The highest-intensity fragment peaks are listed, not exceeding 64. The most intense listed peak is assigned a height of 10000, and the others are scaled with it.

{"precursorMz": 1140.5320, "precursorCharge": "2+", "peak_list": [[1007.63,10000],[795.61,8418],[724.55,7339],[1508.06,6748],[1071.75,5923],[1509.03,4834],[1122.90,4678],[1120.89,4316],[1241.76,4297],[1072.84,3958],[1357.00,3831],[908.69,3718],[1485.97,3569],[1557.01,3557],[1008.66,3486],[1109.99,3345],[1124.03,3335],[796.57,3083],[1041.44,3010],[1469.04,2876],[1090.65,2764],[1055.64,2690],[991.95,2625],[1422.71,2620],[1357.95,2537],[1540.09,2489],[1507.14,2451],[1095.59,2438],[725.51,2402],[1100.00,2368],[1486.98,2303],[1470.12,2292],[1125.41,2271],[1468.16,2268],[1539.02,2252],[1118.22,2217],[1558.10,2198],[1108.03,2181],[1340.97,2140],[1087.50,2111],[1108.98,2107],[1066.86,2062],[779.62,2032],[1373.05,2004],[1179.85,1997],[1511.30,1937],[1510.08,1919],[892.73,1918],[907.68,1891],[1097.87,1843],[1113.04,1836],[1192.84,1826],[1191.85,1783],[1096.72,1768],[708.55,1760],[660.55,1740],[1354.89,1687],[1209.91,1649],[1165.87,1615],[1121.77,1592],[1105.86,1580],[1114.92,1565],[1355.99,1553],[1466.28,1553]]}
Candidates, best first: {"VYSMDNTIDGLYIAPAFM(+15.99)DK": "90%"}
Modifications: oxidation on M18; Formula: C102H154N22O33S2; Calculated mass: 2279.0490 Da; Error: +0.2 ppm; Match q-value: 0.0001; Precursor neutral mass: 2279.049 Da
Fragment assignments:
m/z 724.55: y(6)
m/z 795.61: y(7) +A
m/z 908.69: y(8) +I
m/z 1071.75: y(9) +Y
m/z 1241.76: y(11) +GL
m/z 1357.00: y(12) +D
m/z 1485.97: b(13)
m/z 1557.01: b(14) +A
m/z 907.68: b(8)-17
m/z 1354.89: b(12)-18
m/z 1539.02: b(14)-18
m/z 725.51: y(6)+i
m/z 796.57: y(7)+i
m/z 1072.84: y(9)+i
m/z 1355.99: b(12)-18+i
m/z 1357.95: y(12)+i
m/z 1486.98: b(13)+i
m/z 1540.09: b(14)-18+i
m/z 1558.10: b(14)+i

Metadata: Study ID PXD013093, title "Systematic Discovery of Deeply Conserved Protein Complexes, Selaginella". Sample organism: Selaginella moellendorffii. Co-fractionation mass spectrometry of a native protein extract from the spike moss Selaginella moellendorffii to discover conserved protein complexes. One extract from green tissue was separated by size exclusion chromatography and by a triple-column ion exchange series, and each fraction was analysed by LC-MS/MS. Sample conditions: run type: fraction series; material: green tissue; extract: native protein extract, size exclusion chromatography; fraction: SEC fraction 20. For digestion, trypsin was used. The measurements were made on Orbitrap Fusion Lumos. Low-resolution MS/MS; allow 0.5 m/z on fragment masses.